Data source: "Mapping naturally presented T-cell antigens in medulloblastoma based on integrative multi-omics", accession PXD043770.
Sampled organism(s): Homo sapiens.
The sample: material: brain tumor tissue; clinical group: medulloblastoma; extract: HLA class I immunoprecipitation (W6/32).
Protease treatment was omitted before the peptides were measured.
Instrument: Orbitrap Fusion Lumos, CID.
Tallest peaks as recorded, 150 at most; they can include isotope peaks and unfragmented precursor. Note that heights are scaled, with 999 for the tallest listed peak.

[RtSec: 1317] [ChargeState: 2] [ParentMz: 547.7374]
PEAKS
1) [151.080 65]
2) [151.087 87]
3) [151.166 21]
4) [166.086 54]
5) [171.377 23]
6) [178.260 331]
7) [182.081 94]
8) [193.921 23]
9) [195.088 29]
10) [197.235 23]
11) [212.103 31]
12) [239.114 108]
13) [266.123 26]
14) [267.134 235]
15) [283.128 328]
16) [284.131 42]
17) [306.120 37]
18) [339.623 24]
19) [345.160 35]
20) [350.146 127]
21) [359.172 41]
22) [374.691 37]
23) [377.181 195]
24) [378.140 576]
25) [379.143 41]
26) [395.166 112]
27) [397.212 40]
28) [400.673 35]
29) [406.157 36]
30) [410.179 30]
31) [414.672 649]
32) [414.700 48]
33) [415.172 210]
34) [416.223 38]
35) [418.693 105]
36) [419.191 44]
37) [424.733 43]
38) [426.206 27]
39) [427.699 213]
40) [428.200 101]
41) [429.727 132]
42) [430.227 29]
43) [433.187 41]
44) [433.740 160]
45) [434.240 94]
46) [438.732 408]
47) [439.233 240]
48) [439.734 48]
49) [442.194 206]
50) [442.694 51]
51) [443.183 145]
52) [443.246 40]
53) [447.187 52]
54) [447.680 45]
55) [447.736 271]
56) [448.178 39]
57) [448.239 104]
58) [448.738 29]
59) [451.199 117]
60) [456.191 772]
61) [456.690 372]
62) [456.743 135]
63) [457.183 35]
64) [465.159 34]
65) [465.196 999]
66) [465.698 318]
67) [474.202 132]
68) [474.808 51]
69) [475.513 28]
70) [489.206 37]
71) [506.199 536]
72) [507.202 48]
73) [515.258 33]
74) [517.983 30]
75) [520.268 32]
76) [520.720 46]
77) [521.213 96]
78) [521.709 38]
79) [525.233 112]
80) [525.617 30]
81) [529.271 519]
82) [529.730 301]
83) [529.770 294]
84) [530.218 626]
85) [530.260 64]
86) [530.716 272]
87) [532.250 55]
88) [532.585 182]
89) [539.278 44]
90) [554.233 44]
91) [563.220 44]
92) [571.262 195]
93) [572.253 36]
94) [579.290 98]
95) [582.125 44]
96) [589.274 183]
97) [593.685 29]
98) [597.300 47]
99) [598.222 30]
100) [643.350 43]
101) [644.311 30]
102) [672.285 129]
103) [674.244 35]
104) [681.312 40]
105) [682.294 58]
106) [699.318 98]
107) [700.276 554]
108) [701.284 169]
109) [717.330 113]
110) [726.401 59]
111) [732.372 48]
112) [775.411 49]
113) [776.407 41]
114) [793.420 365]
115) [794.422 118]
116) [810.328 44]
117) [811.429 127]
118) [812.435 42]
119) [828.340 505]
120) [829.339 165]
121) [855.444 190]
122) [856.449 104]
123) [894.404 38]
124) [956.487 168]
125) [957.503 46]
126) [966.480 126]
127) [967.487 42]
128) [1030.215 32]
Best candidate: [Gln->pyro-Glu]-QEHQGHQTF (confident, 99%)
Modifications: cyclisation to pyroglutamate on the N-terminus
Calculated mass: 1093.4577 Da
Precursor error: +2.3 ppm
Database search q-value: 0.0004
From protein: E3 ubiquitin-protein ligase TRIM22 (TRIM22, Q8IYM9)
Taxon: Homo sapiens
Measured neutral mass: 1093.460 Da
Explained peaks:
166.086 → y1
195.088 → int GH
266.123 → int HQ
267.134 → y2
350.146 → a3
359.172 → y6²⁺
377.181 → y3-H2O
378.140 → b3
379.143 → b3+i
395.166 → int EHQ
406.157 → b7-NH3²⁺
414.672 → b7²⁺
415.172 → b7²⁺+i
418.693 → y7-H2O²⁺
427.699 → y7²⁺
428.200 → y7²⁺+i
456.191 → b8-H2O²⁺
456.690 → b8-H2O²⁺+i
465.196 → b8²⁺
465.698 → b8²⁺+i
506.199 → b4
507.202 → b4+i
532.250 → y4
563.220 → b5
571.262 → y5-H2O
589.274 → y5
672.285 → a6
699.318 → y6-H2O
700.276 → b6
701.284 → b6+i
717.330 → y6
810.328 → b7-H2O
828.340 → b7
829.339 → b7+i